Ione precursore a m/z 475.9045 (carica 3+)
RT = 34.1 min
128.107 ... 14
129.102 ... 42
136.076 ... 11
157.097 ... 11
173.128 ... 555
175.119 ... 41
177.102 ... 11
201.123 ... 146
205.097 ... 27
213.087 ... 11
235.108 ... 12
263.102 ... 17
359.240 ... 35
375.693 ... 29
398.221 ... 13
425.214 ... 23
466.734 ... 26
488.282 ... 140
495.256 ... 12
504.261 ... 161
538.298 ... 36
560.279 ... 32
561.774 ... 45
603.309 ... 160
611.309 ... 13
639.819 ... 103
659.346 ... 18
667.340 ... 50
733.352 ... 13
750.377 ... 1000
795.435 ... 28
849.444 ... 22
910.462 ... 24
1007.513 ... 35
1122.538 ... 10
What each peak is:
175.119 → y1+
425.214 → y3+
538.298 → y4+
667.340 → y5+
795.435 → y6+
398.221 → y6++
910.462 → y7+
1007.513 → y8+
504.261 → y8++
1122.538 → y9+
561.774 → y9++
611.309 → y10++
639.819 → y11++
205.097 → b2+
495.256 → y8-H2O++
177.102 → a2+
136.076 → immonium Y
Hits: {"FGVDPDKELSYR": 0.99}
Monoisotopic mass: 1424.6936 Da | Error: -1.3 ppm | Intensity explained: 22% | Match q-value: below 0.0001 | Protein: Cyclin-T1 (CCNT1, O60563) | Location: 27-38 | Precursor neutral mass: 1424.692 Da
Likely interfering peptide: TVFDEAIR [z=2] - b2+ 201.123, y3+ 359.240, y4+ 488.282, y5+ 603.309, y6+ 750.377, y7+ 849.444

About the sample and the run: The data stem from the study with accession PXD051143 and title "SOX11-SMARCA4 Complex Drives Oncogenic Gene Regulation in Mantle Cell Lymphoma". Taxon: Homo sapiens. The sample: strain: JVM2; material: nuclear protein extract; genotype: BioID2-SOX11 fusion; treatment: doxycycline 0.1 ug/mL and biotin 50 uM; time: 24 h; extract: streptavidin pull-down of biotinylated proteins. Enzymatic digestion was performed using trypsin. The instrument was Orbitrap Fusion Lumos, and the fragmentation method was HCD.